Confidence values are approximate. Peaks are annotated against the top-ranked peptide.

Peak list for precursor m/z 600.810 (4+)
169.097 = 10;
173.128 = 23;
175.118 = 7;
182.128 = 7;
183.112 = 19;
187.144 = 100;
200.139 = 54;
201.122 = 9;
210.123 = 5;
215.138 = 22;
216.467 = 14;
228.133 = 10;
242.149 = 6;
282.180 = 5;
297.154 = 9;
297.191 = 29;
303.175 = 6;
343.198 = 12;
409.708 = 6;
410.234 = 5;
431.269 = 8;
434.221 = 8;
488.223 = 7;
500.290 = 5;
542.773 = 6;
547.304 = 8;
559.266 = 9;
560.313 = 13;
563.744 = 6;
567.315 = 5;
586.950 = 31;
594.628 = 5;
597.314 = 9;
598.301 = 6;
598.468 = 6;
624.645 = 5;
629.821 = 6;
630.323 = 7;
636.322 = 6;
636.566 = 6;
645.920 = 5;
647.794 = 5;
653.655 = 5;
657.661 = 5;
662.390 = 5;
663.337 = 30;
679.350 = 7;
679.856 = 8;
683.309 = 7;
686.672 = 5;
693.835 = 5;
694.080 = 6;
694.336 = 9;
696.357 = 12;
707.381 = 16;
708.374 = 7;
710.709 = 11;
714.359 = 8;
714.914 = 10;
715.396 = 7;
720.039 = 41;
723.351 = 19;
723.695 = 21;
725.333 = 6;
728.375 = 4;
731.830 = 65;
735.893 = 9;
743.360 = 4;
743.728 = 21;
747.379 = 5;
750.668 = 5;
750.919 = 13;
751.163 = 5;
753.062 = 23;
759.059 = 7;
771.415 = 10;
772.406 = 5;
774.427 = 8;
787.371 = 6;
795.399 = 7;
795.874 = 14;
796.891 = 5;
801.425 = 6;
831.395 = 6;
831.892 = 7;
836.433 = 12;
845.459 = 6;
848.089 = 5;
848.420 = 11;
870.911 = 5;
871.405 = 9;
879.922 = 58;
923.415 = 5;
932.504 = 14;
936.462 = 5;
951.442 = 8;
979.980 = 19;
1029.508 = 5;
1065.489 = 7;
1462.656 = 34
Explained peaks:
mz,ion
175.118,y1
303.175,y2
431.269,y3
560.313,y4
707.381,y5
836.433,y6
951.442,y7
1065.489,y8
647.794,y10(2+)
683.309,y11(2+)
1462.656,y12
731.830,y12(2+)
488.223,y12(3+)
795.874,y13(2+)
831.395,y14(2+)
879.922,y15(2+)
586.950,y15(3+)
936.462,y16(2+)
624.645,y16(3+)
979.980,y17(2+)
653.655,y17(3+)
1029.508,y18(2+)
686.672,y18(3+)
215.138,b2
343.198,b3
409.708,y6-H2O(2+)
787.371,y13-NH3(2+)
870.911,y15-H2O(2+)
871.405,y15-NH3(2+)
187.144,a2
169.097,int. PA
173.128,int. SL-CO
183.112,int. SL-H2O
200.139,int. AK
201.122,int. SL
228.133,int. QV
242.149,int. LQ
282.180,int. LPA
297.191,int. PAK
831.892,y14(2+) M+1
Proposed sequence: TLQVSLPAKPANDNDEFEKQR
Assignment confidence: almost certain
Also possible: none found
Modified residues: none
Formula: C103H166N30O36
Monoisotopic mass: 2399.2081 Da
Bonds covered: 18 of 20
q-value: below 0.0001
From protein: Tudor domain-containing protein 3 (Tdrd3, Q91W18)

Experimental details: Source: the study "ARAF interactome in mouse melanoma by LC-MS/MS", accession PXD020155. Sample organism: Mus musculus. Proteolysis: trypsin. Run on Q Exactive HF-X, fragmented with HCD.